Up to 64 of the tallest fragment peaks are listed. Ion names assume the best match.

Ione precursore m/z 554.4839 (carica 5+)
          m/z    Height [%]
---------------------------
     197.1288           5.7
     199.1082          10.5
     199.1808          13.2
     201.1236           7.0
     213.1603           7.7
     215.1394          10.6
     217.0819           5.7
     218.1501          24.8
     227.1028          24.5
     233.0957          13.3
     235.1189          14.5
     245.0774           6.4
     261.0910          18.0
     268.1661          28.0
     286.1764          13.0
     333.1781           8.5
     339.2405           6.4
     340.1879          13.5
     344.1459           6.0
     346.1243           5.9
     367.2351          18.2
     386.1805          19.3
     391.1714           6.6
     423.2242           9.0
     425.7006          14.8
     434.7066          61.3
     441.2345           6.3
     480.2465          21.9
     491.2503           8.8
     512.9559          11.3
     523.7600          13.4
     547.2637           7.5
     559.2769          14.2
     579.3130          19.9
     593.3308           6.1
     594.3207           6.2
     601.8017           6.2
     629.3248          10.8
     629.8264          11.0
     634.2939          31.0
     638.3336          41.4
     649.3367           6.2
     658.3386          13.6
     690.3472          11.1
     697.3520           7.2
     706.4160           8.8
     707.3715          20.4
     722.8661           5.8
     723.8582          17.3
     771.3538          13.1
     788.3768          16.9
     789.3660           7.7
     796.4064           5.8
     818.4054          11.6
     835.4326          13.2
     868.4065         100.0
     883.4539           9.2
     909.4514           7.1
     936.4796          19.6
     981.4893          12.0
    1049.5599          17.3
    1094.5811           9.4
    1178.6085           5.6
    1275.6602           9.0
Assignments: 547.26 is y4, 634.29 is y5, 771.35 is y6, 386.18 is y6++, 868.41 is y7, 434.71 is y7++, 981.49 is y8, 491.25 is y8++, 1094.58 is y9, 261.09 is b2, 909.45 is b8, 523.76 is b9++, 559.28 is b10++, 723.86 is b13++, 788.38 is b14++, 425.70 is y7-H2O++, 233.10 is a2, 197.13 is int(LT-H2O), 213.16 is int(IV), 215.14 is int(LT), 217.08 is int(TD), 235.12 is int(PH), 245.08 is int(DE), 268.17 is int(ALT-H2O), 286.18 is int(ALT), 344.15 is int(DEV), 346.12 is int(TDE)
Top hit: MEIVDHALHALTDEVIIPHSGWER (prob. 0.99)
PTMs: none | Elemental formula: C123H190N34O37S | Error: +2.9 ppm | Backbone bonds with an ion: 12 of 23 | Neutral mass: 2767.383 Da

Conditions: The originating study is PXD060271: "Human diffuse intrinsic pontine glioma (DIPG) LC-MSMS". The sample was taken from Homo sapiens. Experimental condition: material: cells; extract: anti-Flag immunoprecipitation. Proteolytic enzyme: trypsin. MS instrument: Q Exactive HF | fragmentation: HCD.